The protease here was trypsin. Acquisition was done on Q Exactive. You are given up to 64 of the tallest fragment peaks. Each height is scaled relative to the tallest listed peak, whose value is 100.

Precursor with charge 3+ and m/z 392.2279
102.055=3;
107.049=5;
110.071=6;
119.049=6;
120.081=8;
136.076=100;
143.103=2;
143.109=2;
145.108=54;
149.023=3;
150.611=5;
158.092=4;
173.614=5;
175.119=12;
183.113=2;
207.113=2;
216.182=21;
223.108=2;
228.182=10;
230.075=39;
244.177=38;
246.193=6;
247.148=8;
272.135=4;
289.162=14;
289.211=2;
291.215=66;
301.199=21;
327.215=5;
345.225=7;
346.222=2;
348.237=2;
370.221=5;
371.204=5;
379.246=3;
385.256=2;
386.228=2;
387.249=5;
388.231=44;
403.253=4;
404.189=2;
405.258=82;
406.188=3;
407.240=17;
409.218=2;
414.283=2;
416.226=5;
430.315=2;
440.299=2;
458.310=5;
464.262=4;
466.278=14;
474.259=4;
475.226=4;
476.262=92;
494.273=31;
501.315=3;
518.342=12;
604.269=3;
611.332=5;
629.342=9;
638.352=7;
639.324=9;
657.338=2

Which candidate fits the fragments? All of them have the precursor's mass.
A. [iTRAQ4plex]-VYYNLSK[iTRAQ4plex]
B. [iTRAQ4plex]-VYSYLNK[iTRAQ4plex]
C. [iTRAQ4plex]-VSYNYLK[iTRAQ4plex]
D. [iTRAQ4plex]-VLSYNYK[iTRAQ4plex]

B
Count of matched b and y ions: 3 for A, 7 for B, 3 for C and 2 for D.

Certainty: confident
Annotated peaks: imm. Y = 136.08, b3-H2O = 476.26, y2 = 405.26, y1 = 291.22, whole tag = 145.11, y2-NH3 = 388.23, b1 = 244.18, b3 = 494.27, a1 = 216.18, b2 = 407.24, a3 = 466.28, y3 = 518.34, b4-H2O = 639.32, a4 = 629.34, y2-H2O = 387.25, a2 = 379.25, y3-NH3 = 501.32, b4 = 657.34, precursor-H2O+++ = 386.23